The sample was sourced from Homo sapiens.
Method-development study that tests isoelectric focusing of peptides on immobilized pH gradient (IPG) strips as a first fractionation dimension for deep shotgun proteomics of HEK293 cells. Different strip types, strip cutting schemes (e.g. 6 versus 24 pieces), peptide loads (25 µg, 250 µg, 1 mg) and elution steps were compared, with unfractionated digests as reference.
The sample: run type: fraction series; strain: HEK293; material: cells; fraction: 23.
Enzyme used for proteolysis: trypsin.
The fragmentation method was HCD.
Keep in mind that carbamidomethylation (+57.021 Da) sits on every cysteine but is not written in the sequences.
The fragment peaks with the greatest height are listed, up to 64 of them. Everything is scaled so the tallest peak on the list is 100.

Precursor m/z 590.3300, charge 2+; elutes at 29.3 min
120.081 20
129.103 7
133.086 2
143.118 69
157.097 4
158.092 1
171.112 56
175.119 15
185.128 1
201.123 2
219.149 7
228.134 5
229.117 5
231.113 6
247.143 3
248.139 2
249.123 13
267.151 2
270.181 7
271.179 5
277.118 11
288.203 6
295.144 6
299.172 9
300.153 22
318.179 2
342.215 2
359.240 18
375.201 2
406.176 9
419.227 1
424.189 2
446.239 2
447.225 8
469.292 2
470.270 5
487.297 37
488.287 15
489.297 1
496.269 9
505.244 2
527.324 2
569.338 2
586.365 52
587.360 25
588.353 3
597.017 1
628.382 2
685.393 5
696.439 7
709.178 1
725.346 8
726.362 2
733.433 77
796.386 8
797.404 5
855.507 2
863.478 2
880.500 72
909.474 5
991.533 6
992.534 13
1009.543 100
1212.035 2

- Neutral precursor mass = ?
  It comes to 1178.645 Da, via (m/z − 1.00728) × 2.

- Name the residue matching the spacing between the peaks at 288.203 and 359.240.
  Spacing 71.037 -> alanine (A), residue mass 71.037.

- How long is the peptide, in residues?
  10 amino acid residues.

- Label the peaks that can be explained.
  175.12 y(1) +R, 288.20 y(2) +L, 359.24 y(3) +A, 487.30 y(4) +Q, 586.37 y(5) +V, 733.43 y(6) +F, 880.50 y(7) +F, 1009.54 y(8) +Q[+0.9840], 171.11 b(2) +AV, 300.15 b(3) +Q[+0.9840], 447.23 b(4) +F, 158.09 y(1)-NH3, 342.22 y(3)-NH3, 470.27 y(4)-NH3, 569.34 y(5)-NH3, 863.48 y(7)-NH3, 143.12 a(2), 419.23 a(4), 185.13 int AL, 201.12 int VQ[+0.9840]-CO, 219.15 int FV-CO, 228.13 int VQ, 229.12 int VQ[+0.9840], 247.14 int FV, 249.12 int Q[+0.9840]F-CO, 267.15 int FF-CO, 277.12 int Q[+0.9840]F, 295.14 int FF, 299.17 int VQA, 375.20 int FVQ, 424.19 int Q[+0.9840]FF, 446.24 int FVQA, 120.08 F immonium

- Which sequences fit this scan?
  AVQ[+0.9840]FFVQALR (almost certain)

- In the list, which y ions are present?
  y1, y2, y3, y4, y5, y6, y7 and y8.

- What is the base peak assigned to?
  Peak at m/z 1009.543, assigned y(8): the last 8 residues (QFFVQALR), charge 1+.